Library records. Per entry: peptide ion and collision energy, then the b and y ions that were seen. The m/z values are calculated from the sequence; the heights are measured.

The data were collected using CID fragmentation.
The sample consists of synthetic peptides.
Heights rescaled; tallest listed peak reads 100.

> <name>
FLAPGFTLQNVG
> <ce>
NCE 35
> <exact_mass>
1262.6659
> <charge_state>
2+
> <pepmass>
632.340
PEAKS
[261.160 56] "b2"
[289.151 9] "y3"
[332.197 100] "b3"
[417.209 18] "y4"
[429.250 15] "b4"
[486.271 16] "b5"
[530.293 40] "y5"
[734.387 5] "b7"
[778.409 13] "y7"
[835.431 2] "y8"
[847.471 5] "b8"
[932.484 32] "y9"
[975.530 1] "b9"
[1003.521 1] "y10"
[1089.573 1] "b10"
[1116.605 1] "y11"
[1188.641 1] "b11"
$$$$

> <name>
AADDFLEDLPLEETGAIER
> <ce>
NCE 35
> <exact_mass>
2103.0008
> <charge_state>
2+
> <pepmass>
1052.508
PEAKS
[304.162 1] "y2"
[373.135 1] "b4"
[417.246 4] "y3"
[488.283 1] "y4"
[509.264 1] "y9(2+)"
[520.204 2] "b5"
[545.304 5] "y5"
[557.791 1] "y10(2+)"
[614.333 1] "y11(2+)"
[633.288 5] "b6"
[646.352 8] "y6"
[736.367 1] "y13(2+)"
[762.330 6] "b7"
[775.394 12] "y7"
[792.909 1] "y14(2+)"
[877.357 12] "b8"
[904.437 7] "y8"
[923.957 1] "y16(2+)"
[990.441 39] "b9"
[1017.521 3] "y9"
[1087.494 1] "b10"
[1114.574 100] "y10"
[1200.578 3] "b11"
[1227.658 14] "y11"
[1329.621 4] "b12"
[1342.685 17] "y12"
[1458.663 3] "b13"
[1471.728 14] "y13"
[1559.711 2] "b14"
[1584.812 5] "y14"
[1616.733 1] "b15"
[1687.770 2] "b16"
[1731.880 1] "y15"
[1800.854 3] "b17"
[1846.907 1] "y16"
[1929.896 2] "b18"
[1961.934 1] "y17"
$$$$

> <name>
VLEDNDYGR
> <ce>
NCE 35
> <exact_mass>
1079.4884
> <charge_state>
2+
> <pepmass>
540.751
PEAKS
[175.119 1] "y1"
[213.160 21] "b2"
[232.140 5] "y2"
[312.640 1] "y5(2+)"
[342.202 5] "b3"
[395.204 9] "y3"
[434.675 8] "y7(2+)"
[457.229 5] "b4"
[491.217 13] "y8(2+)"
[510.231 5] "y4"
[571.272 2] "b5"
[624.274 9] "y5"
[686.299 4] "b6"
[739.301 26] "y6"
[849.362 2] "b7"
[868.343 100] "y7"
[906.384 1] "b8"
[981.427 4] "y8"
$$$$

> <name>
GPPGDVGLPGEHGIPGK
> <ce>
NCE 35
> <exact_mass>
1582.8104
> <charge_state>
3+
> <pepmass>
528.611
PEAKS
[155.081 21] "b2"
[204.134 3] "y2"
[236.150 1] "y5(2+)"
[252.134 11] "b3"
[301.187 54] "y3"
[304.679 4] "y6(2+)"
[309.156 7] "b4"
[369.201 5] "y7(2+)"
[397.711 4] "y8(2+)"
[414.271 4] "y4"
[424.183 27] "b5"
[446.238 100] "y9(2+)"
[471.293 11] "y5"
[502.780 15] "y10(2+)"
[523.251 6] "b6"
[531.291 2] "y11(2+)"
[557.270 5] "b12(2+)"
[580.273 5] "b7"
[580.825 54] "y12(2+)"
[585.781 1] "b13(2+)"
[608.352 9] "y6"
[638.338 31] "y13(2+)"
[642.323 24] "b14(2+)"
[690.849 2] "b15(2+)"
[693.357 15] "b8"
[719.360 6] "b16(2+)"
[737.394 1] "y7"
[763.902 1] "y16(2+)"
[790.409 1] "b9"
[794.416 4] "y8"
[847.431 1] "b10"
[891.468 45] "y9"
[976.473 2] "b11"
[1004.552 1] "y10"
[1061.574 5] "y11"
[1160.642 2] "y12"
[1170.554 1] "b13"
[1275.669 1] "y13"
[1283.638 1] "b14"
[1332.691 1] "y14"
$$$$

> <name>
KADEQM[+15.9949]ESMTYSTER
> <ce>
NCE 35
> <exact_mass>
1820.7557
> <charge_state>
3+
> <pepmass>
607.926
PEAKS
[175.119 2] "y1"
[200.139 2] "b2"
[203.108 2] "y3(2+)"
[286.637 1] "b5(2+)"
[304.162 8] "y2"
[315.166 4] "b3"
[328.156 7] "y5(2+)"
[360.155 8] "b6(2+)"
[378.680 20] "y6(2+)"
[405.209 25] "y3"
[424.676 12] "b7(2+)"
[444.200 16] "y7(2+)"
[444.209 16] "b4"
[468.192 23] "b8(2+)"
[492.241 87] "y4"
[533.713 47] "b9(2+)"
[552.237 10] "y9(2+)"
[572.267 53] "b5"
[584.236 100] "b10(2+)"
[655.305 65] "y5"
[665.768 53] "b11(2+)"
[689.784 10] "y11(2+)"
[709.284 44] "b12(2+)"
[719.303 12] "b6"
[754.306 5] "y12(2+)"
[756.352 62] "y6"
[759.808 7] "b13(2+)"
[811.819 5] "y13(2+)"
[824.329 9] "b14(2+)"
[847.338 13] "y14(2+)"
[848.345 19] "b7"
[887.393 13] "y7"
[935.378 13] "b8"
[974.425 5] "y8"
[1066.418 15] "b9"
[1103.467 1] "y9"
[1167.466 5] "b10"
[1330.529 1] "b11"
[1378.561 1] "y11"
[1518.609 1] "b13"
$$$$

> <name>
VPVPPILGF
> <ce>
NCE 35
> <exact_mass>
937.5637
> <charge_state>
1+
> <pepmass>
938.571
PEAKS
[296.197 1] "b3"
[336.192 1] "y3"
[393.250 4] "b4"
[449.276 1] "y4"
[490.302 1] "b5"
[546.329 4] "y5"
[603.386 8] "b6"
[643.381 100] "y6"
[716.471 27] "b7"
[742.450 4] "y7"
[773.492 7] "b8"
[839.503 3] "y8"
$$$$

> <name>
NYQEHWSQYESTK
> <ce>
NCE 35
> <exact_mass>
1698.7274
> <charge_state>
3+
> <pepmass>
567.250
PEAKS
[168.100 1] "y3(2+)"
[248.160 1] "y2"
[278.114 10] "b2"
[314.153 1] "y5(2+)"
[335.193 2] "y3"
[336.640 1] "b5(2+)"
[378.182 1] "y6(2+)"
[406.172 4] "b3"
[421.698 3] "y7(2+)"
[429.680 1] "b6(2+)"
[464.235 7] "y4"
[473.196 6] "b7(2+)"
[514.738 5] "y8(2+)"
[535.215 7] "b4"
[537.225 10] "b8(2+)"
[583.267 6] "y9(2+)"
[618.757 4] "b9(2+)"
[627.298 15] "y5"
[647.789 21] "y10(2+)"
[672.274 2] "b5"
[711.818 100] "y11(2+)"
[755.357 7] "y6"
[777.318 1] "b12(2+)"
[793.350 13] "y12(2+)"
[842.389 4] "y7"
[858.353 2] "b6"
[945.385 1] "b7"
[1028.468 1] "y8"
[1073.443 1] "b8"
[1165.527 1] "y9"
[1452.582 1] "b11"
$$$$

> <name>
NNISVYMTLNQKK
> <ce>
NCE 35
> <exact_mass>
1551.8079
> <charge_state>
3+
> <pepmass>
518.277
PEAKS
[147.113 1] "y1"
[202.137 1] "y3(2+)"
[229.093 12] "b2"
[259.158 1] "y4(2+)"
[275.208 1] "y2"
[342.177 13] "b3"
[366.224 2] "y6(2+)"
[403.266 1] "y3"
[429.209 3] "b4"
[513.276 5] "y8(2+)"
[528.278 1] "b5"
[562.810 22] "y9(2+)"
[606.326 93] "y10(2+)"
[630.393 2] "y5"
[662.868 100] "y11(2+)"
[691.341 6] "b6"
[703.858 5] "b12(2+)"
[719.890 8] "y12(2+)"
[731.441 4] "y6"
[822.381 4] "b7"
[862.482 1] "y7"
[923.429 1] "b8"
[1025.545 1] "y8"
$$$$

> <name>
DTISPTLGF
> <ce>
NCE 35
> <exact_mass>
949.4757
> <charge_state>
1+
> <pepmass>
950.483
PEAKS
[330.166 1] "b3"
[336.192 3] "y3"
[417.198 4] "b4"
[437.239 2] "y4"
[514.251 15] "b5"
[534.292 99] "y5"
[615.298 13] "b6"
[621.324 54] "y6"
[728.383 100] "b7"
[734.408 6] "y7"
[785.404 42] "b8"
[835.456 1] "y8"
$$$$

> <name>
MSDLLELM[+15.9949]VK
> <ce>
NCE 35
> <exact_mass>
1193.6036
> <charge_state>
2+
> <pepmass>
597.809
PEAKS
[219.080 7] "b2"
[246.181 4] "y2"
[318.175 1] "y5(2+)"
[334.107 30] "b3"
[374.717 1] "y6(2+)"
[393.217 25] "y3"
[431.259 1] "y7(2+)"
[447.191 23] "b4"
[488.773 2] "y8(2+)"
[506.301 39] "y4"
[532.289 12] "y9(2+)"
[560.275 38] "b5"
[635.343 100] "y5"
[689.317 18] "b6"
[748.427 91] "y6"
[802.401 11] "b7"
[861.511 17] "y7"
[949.437 6] "b8"
[976.538 32] "y8"
[1048.505 10] "b9"
[1063.570 19] "y9"
$$$$

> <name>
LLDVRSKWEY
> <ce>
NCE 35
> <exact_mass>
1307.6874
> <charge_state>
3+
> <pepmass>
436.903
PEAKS
[182.081 2] "y1"
[227.175 9] "b2"
[299.190 1] "b5(2+)"
[311.124 1] "y2"
[313.153 1] "y4(2+)"
[342.202 10] "b3"
[484.253 40] "y7(2+)"
[497.203 1] "y3"
[499.793 1] "b8(2+)"
[541.767 100] "y8(2+)"
[564.314 4] "b9(2+)"
[598.309 61] "y9(2+)"
[684.404 1] "b6"
[712.330 1] "y5"
[812.499 1] "b7"
[868.431 1] "y6"
$$$$

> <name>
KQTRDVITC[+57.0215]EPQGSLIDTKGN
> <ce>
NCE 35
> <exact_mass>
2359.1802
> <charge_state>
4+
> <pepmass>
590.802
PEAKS
[179.608 1] "b3(2+)"
[190.082 1] "y2"
[210.116 1] "y4(2+)"
[210.450 1] "b5(3+)"
[243.473 1] "b6(3+)"
[257.161 1] "b2"
[267.630 1] "y5(2+)"
[281.168 1] "b7(3+)"
[315.172 3] "b5(2+)"
[318.177 2] "y3"
[324.172 11] "y6(2+)"
[358.208 1] "b3"
[364.706 1] "b6(2+)"
[368.194 1] "b9(3+)"
[380.714 4] "y7(2+)"
[419.225 11] "y4"
[421.248 2] "b7(2+)"
[424.230 3] "y8(2+)"
[443.559 3] "b11(3+)"
[452.740 4] "y9(2+)"
[471.772 1] "b8(2+)"
[486.245 12] "b12(3+)"
[505.252 11] "b13(3+)"
[514.310 1] "b4"
[534.252 88] "y5"
[534.263 88] "b14(3+)"
[565.296 3] "y11(2+)"
[571.958 17] "b15(3+)"
[616.309 19] "b10(2+)"
[629.337 5] "b5"
[647.336 100] "y6"
[647.995 49] "b17(3+)"
[664.835 1] "b11(2+)"
[668.334 1] "y18(3+)"
[681.677 12] "b18(3+)"
[709.833 1] "y13(2+)"
[724.376 9] "b19(3+)"
[728.864 18] "b12(2+)"
[743.383 20] "b20(3+)"
[744.702 14] "y20(3+)"
[757.375 13] "b13(2+)"
[760.357 8] "y14(2+)"
[760.420 8] "y7"
[800.891 47] "b14(2+)"
[816.898 1] "y15(2+)"
[841.489 1] "b7"
[847.452 2] "y8"
[857.433 82] "b15(2+)"
[866.433 1] "y16(2+)"
[904.473 4] "y9"
[913.975 1] "b16(2+)"
[942.537 1] "b8"
[971.489 1] "b17(2+)"
[1022.012 1] "b18(2+)"
[1032.532 1] "y10"
[1052.521 1] "y19(2+)"
[1086.060 1] "b19(2+)"
[1102.567 1] "b9"
[1116.550 1] "y20(2+)"
[1129.585 1] "y11"
[1231.610 1] "b10"
[1258.627 1] "y12"
[1328.663 1] "b11"
$$$$

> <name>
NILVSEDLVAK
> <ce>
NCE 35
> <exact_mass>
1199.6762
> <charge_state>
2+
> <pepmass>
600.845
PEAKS
[218.150 3] "y2"
[228.134 20] "b2"
[273.168 1] "y5(2+)"
[317.218 3] "y3"
[341.218 36] "b3"
[381.206 1] "y7(2+)"
[430.302 2] "y4"
[440.287 25] "b4"
[487.282 3] "y9(2+)"
[527.319 5] "b5"
[543.824 2] "y10(2+)"
[545.329 4] "y5"
[656.361 2] "b6"
[674.372 8] "y6"
[761.404 60] "y7"
[771.388 1] "b7"
[860.472 60] "y8"
[884.472 2] "b8"
[973.556 100] "y9"
[983.541 6] "b9"
[1054.578 3] "b10"
[1086.641 1] "y10"
$$$$